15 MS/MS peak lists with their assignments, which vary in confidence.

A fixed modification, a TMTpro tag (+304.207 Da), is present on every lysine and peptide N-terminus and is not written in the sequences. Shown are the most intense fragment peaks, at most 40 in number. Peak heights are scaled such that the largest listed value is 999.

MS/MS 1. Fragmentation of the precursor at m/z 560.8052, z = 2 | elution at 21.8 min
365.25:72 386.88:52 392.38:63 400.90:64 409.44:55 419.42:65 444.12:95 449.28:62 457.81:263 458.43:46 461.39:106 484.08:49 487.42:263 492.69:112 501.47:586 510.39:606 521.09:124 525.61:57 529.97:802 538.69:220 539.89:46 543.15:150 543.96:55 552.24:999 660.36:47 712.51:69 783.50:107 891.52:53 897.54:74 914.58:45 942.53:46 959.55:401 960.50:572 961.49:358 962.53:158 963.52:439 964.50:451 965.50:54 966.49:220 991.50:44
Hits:
#1 RGPNANST (95%)
Formula: C39[13C]7H78N14[15N]2O16
Explained intensity: 28%
Order taken from the database: G2-N6, S7-T8
Peaks accounted for:
- y(7), 660.36
- b(1) +R, 461.39
- b(6), 914.58
- b(6)++, 457.81
- b(4)-NH3, 712.51
- b(5)-NH3, 783.50
- b(6)-NH3, 897.54
- b(7)++ or b(2)-NH3, 501.47
- precursor-H2O++, 552.24

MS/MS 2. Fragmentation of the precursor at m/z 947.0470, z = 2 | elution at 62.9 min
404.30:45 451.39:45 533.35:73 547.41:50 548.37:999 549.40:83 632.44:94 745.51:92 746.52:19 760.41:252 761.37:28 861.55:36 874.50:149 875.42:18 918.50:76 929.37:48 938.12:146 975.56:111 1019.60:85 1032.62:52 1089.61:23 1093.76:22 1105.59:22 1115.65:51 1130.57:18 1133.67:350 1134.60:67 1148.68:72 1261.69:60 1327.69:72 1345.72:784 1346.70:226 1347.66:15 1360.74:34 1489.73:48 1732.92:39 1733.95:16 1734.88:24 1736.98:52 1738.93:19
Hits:
#1 VEVLETGTPDPK (99%)
Formula: C72[13C]14H143N15[15N]4O27
Explained intensity: 93%
Order taken from the database: P9-D10
Peaks accounted for:
- y(1) +K, 451.39
- y(2) +P, 548.37
- y(4) +PD, 760.41
- y(5) +T, 861.55
- y(6) +G, 918.50
- y(7) +T, 1019.60
- y(8) +E, 1148.68
- y(9) +L, 1261.69
- y(10) +V, 1360.74
- y(11) +E, 1489.73
- b(1) +V, 404.30
- b(2) +E, 533.35
- b(3) +V, 632.44
- b(4) +L, 745.51
- b(5) +E, 874.50
- b(6) +T, 975.56
- b(7) +G, 1032.62
- b(8) +T, 1133.67
- b(10) +PD, 1345.72
- y(8)-H2O, 1130.57
- b(8)-H2O, 1115.65
- b(10)-H2O, 1327.69
- a(8), 1105.59
- precursor-H2O++, 938.12
- y(2) isotope, 549.40
- b(4) isotope, 746.52
- y(4) isotope, 761.37
- b(5) isotope, 875.42
- b(8) isotope, 1134.60
- b(10) isotope, 1346.70

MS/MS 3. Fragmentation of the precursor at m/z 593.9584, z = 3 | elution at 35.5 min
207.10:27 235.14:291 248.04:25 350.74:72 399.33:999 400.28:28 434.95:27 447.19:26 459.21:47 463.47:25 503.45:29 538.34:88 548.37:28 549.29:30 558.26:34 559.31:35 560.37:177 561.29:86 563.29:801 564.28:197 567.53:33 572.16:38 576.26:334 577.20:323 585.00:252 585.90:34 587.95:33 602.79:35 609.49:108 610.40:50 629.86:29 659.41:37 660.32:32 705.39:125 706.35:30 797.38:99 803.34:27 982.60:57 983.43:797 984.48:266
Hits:
#1 AAEEYDPHPQYR (99%)
Formula: C73[13C]7H115N19[15N]2O25
Explained intensity: 70%
Order taken from the database: A1-A2, Y5-D6, P9-Y11
Peaks accounted for:
- y(4), 563.29
- y(5)++ +H, 350.74
- y(6) +P, 797.38
- y(6)++, 399.33
- y(8)++ +YD, 538.34
- y(9)++ +E, 602.79
- b(2) +AA, 447.19
- b(3) +E, 576.26
- b(4) +E, 705.39
- b(6) +YD, 983.43
- b(8)++ +PH, 609.49
- b(11)++ +PQY, 803.34
- b(3)-H2O, 558.26
- a(3), 548.37
- y(4) isotope, 564.28
- b(4) isotope, 706.35
- b(6) isotope, 984.48

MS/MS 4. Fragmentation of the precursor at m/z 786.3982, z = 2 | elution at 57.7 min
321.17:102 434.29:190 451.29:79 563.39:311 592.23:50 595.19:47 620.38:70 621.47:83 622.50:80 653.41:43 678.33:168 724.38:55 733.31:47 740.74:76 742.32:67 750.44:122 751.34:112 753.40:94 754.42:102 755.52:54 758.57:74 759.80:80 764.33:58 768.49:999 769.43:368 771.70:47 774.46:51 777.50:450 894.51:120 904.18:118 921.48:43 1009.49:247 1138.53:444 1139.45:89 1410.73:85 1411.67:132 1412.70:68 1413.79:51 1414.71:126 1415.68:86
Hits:
#1 EPTFDDSISTR (90%)
Formula: C61[13C]7H107N15[15N]2O25
Explained intensity: 36%
Order taken from the database: P2-D5, S7-R11
Peaks accounted for:
- y(5), 563.39
- y(6) +D, 678.33
- y(10), 1138.53
- b(1) +E, 434.29
- b(5), 894.51
- b(6) +D, 1009.49
- precursor-H2O++, 777.50
- y(10) isotope, 1139.45

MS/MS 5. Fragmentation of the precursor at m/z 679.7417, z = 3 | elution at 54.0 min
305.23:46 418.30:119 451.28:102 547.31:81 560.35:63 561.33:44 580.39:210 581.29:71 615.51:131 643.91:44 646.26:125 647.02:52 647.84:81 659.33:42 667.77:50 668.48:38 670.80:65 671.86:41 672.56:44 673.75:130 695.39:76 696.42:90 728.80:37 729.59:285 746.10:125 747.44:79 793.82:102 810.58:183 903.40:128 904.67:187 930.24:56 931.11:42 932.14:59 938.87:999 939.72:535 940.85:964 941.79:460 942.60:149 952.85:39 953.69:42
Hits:
#1 IEVTYKDEK (99%)
Formula: C74[13C]21H156N14[15N]6O27
Explained intensity: 29%
Order taken from the database: Y5-K6
Peaks accounted for:
- y(1) +K, 451.28
- y(2) +E, 580.39
- y(3) +D, 695.39
- y(6)++ +TYK, 696.42
- y(7)++ +V, 746.10
- y(8)++ +E, 810.58
- b(1) +I, 418.30
- b(2) +E, 547.31
- b(4) +VT, 747.44
- b(7)++ +YKD, 729.59
- b(8)++ +E, 793.82
- b(3) or y(5)++, 646.26
- precursor-H2O+++, 673.75
- y(2) isotope, 581.29

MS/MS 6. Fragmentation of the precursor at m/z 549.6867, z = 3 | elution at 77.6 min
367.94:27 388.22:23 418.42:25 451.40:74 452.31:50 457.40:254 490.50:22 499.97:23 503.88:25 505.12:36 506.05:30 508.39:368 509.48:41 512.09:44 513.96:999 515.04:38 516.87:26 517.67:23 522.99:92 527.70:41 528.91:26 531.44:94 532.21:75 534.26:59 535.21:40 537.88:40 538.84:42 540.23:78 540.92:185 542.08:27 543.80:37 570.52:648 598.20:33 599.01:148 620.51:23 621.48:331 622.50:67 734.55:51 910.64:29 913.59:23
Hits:
#1 GIPNNLILGK (90%)
Formula: C63[13C]14H133N15[15N]4O19
Explained intensity: 70%
Order taken from the database: G1-L6
Peaks accounted for:
- y(1) +K, 451.40
- y(2) +G, 508.39
- y(3) +L, 621.48
- y(4) +I, 734.55
- b(6), 913.59
- b(7)++ +I, 513.96
- b(8)++ +L, 570.52
- b(9)++ +G, 599.01
- b(6)++ or b(2)-H2O, 457.40
- y(2) isotope, 509.48
- y(3) isotope, 622.50

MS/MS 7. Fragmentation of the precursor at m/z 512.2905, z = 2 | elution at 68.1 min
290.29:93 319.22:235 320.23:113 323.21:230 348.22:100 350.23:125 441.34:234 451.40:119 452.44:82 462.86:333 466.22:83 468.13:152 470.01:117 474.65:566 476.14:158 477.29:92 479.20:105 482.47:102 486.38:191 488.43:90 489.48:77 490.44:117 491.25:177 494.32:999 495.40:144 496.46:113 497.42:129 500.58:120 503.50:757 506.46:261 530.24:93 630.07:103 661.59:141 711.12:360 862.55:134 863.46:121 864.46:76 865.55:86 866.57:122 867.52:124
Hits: unidentified

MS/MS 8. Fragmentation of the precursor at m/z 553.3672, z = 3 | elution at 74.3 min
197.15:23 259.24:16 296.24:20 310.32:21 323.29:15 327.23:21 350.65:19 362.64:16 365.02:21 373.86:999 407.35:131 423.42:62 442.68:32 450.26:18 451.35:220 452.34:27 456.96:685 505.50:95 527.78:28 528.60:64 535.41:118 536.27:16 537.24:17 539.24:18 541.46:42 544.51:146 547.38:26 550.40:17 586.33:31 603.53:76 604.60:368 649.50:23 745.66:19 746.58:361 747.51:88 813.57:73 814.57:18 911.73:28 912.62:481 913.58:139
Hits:
#1 QVAPIVPVVK (98%)
Formula: C66[13C]14H138N14[15N]4O18
Explained intensity: 86%
Order taken from the database: Q1-A3, P4-I5
Peaks accounted for:
- y(1) +K, 451.35
- y(2) +V, 550.40
- y(3) +V, 649.50
- y(4) +P, 746.58
- y(4)++, 373.86
- y(5)++ +V, 423.42
- y(7)++ +PI, 528.60
- b(3) +QVA, 603.53
- b(5) +PI, 813.57
- b(5)++, 407.35
- b(6) +V, 912.62
- b(6)++, 456.96
- b(7)++ +P, 505.50
- b(9)++ +VV, 604.60
- b(3)-NH3, 586.33
- precursor-H2O+++, 547.38
- y(1) isotope, 452.34
- y(4) isotope, 747.51
- b(5) isotope, 814.57
- b(6) isotope, 913.58

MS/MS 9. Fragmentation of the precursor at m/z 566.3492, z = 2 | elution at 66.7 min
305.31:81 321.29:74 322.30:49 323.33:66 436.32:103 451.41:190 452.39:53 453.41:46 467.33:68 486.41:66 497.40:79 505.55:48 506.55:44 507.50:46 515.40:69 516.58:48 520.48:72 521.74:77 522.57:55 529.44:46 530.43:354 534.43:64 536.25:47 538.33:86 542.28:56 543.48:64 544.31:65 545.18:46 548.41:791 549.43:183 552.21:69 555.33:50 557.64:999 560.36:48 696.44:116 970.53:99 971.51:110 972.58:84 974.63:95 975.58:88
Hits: unassigned

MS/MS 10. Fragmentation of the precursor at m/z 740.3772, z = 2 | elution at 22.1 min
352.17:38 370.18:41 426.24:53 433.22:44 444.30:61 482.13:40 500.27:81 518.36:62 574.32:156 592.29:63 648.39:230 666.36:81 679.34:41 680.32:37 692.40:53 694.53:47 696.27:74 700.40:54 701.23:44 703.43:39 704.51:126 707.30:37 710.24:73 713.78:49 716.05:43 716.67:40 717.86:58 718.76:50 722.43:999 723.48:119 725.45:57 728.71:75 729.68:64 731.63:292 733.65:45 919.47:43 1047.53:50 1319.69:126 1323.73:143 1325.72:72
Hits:
#1 QQGEGSAANASR (80%)
Peaks accounted for:
- y(5), 518.36
- y(10), 919.47
- y(11) +Q, 1047.53
- b(1) +Q, 433.22
- y(5)-H2O, 500.27
- precursor-H2O++, 731.63

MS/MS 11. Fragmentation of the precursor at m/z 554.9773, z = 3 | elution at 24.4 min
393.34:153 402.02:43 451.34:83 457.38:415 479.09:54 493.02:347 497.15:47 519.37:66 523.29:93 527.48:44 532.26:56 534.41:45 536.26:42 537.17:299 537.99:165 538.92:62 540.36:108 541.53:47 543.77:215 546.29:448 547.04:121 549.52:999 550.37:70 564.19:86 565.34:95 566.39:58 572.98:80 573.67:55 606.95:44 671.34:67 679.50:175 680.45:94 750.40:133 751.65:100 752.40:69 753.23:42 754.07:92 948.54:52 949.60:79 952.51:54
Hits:
#1 TQHNQANNK (95%)
Formula: C57[13C]14H117N19[15N]4O22
Explained intensity: 31%
Order taken from the database: T1-Q2
Peaks accounted for:
- y(1) +K, 451.34
- y(2) +N, 565.34
- y(3) +N, 679.50
- y(4) +A, 750.40
- b(2) +TQ, 534.41
- b(3) +H, 671.34
- b(4)++ +N, 393.34
- b(5)++ +Q, 457.38
- b(6)++ +A, 493.02
- b(8)++ +NN, 606.95
- y(3) isotope, 680.45

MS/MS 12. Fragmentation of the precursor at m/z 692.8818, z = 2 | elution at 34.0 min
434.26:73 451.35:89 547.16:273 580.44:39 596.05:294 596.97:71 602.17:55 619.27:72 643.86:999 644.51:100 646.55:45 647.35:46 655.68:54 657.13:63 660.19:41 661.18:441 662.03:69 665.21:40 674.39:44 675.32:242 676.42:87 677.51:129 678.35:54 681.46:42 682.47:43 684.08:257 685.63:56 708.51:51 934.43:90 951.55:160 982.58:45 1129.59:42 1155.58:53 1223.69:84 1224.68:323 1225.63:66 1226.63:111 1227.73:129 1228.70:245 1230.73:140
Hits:
#1 EGGEQEK (55%)
Peaks accounted for:
- y(1) +K, 451.35
- y(2) +E, 580.44
- y(3) +Q, 708.51
- y(6) +GGE, 951.55
- b(1) +E, 434.26
- b(4) +GGE, 677.51
- b(6) +QE, 934.43
- precursor-H2O++, 684.08
- b(4) isotope, 678.35

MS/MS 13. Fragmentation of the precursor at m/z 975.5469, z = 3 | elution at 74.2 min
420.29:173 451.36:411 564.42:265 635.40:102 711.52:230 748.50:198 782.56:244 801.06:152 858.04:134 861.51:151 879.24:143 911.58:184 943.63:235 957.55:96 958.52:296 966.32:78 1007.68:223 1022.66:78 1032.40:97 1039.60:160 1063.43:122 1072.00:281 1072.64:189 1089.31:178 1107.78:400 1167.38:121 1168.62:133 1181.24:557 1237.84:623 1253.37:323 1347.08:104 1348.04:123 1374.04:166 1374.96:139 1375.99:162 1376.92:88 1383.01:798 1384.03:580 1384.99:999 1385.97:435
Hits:
#1 DNTILDSFNKEQEAFIK (99%)
Formula: C113[13C]21H213N25[15N]6O40
Explained intensity: 59%
Order taken from the database: N2-T3, D6-F8
Peaks accounted for:
- y(1) +K, 451.36
- y(2) +I, 564.42
- y(3) +F, 711.52
- y(4) +A, 782.56
- y(5) +E, 911.58
- y(6) +Q, 1039.60
- y(7) +E, 1168.62
- y(8)++ +K, 801.06
- y(9)++ +N, 858.04
- y(13)++, 1089.31
- y(16)++ +NTI, 1253.37
- b(1) +D, 420.29
- b(3) +NT, 635.40
- b(4) +I, 748.50
- b(5) +L, 861.51
- b(10)++, 879.24
- b(11)++ +E, 943.63
- b(12)++ +Q, 1007.68
- b(13)++ +E, 1072.00
- b(14)++ +A, 1107.78
- b(15)++ +F, 1181.24
- b(16)++ +I, 1237.84
- y(6)-NH3, 1022.66
- y(11)-H2O++, 966.32
- b(6)-H2O, 958.52

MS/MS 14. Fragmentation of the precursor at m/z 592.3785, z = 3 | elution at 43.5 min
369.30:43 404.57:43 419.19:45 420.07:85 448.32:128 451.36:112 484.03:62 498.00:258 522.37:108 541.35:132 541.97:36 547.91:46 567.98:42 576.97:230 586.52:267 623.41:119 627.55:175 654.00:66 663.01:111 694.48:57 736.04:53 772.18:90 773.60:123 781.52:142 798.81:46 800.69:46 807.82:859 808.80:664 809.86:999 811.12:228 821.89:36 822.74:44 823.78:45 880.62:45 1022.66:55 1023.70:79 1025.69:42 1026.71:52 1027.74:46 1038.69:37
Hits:
#1 KASVSATAK (99%)
Formula: C60[13C]21H142N14[15N]6O22
Explained intensity: 35%
Order taken from the database: A2-S3
Peaks accounted for:
- y(1) +K, 451.36
- y(2) +A, 522.37
- y(3) +T, 623.41
- y(4) +A, 694.48
- y(5) +S, 781.52
- y(6) +V, 880.62
- y(8) +AS, 1038.69
- b(1)++ +K, 369.30
- b(3)++ +AS, 448.32
- b(4)++ +V, 498.00
- b(5)++ +S, 541.35
- b(6)++ +A, 576.97
- b(7)++ +T, 627.55
- b(8)++ +A, 663.01
- b(6)-H2O++, 567.98
- b(8)-H2O++, 654.00
- precursor-H2O+++, 586.52

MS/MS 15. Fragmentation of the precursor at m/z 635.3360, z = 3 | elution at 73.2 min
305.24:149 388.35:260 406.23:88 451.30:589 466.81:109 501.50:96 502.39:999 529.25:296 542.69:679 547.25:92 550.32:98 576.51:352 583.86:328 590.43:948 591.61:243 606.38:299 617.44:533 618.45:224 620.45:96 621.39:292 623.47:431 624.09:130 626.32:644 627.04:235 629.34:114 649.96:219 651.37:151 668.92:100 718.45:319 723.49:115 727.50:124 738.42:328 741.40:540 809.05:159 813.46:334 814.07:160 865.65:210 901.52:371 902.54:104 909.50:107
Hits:
#1 VAMPDNAYSTVYLR (90%)
Formula: C79[13C]7H135N19[15N]2O25S
Explained intensity: 38%
Order taken from the database: V1-M3, P4-A7
Peaks accounted for:
- y(3) +YLR, 451.30
- y(4) +V, 550.32
- y(5) +T, 651.37
- y(6) +S, 738.42
- y(7) +Y, 901.52
- y(11)++, 649.96
- b(3) +VAM, 606.38
- b(7)++, 502.39
- b(8)++ +Y, 583.86
- b(11)++ +STV, 727.50
- b(12)++ +Y, 809.05
- b(13)++ +L, 865.65
- b(10)-H2O++, 668.92
- b(11)-H2O++, 718.45
- y(7) isotope, 902.54

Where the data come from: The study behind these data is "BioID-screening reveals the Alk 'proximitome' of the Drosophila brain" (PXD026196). Sample source (organism): Drosophila melanogaster. Streptavidin pull-down of biotinylated proteins from larval brains, on-bead LysC/trypsin digestion, TMTpro labelling, high-pH reversed-phase fractionation; nanoLC C18 on Orbitrap Fusion Lumos, data-dependent SPS-MS3 reporter quantitation. The digestion used trypsin. The peptide ions were fragmented by CID; the mass spectrometer was Orbitrap Fusion Lumos. Low-resolution MS/MS; allow 0.5 m/z on fragment masses.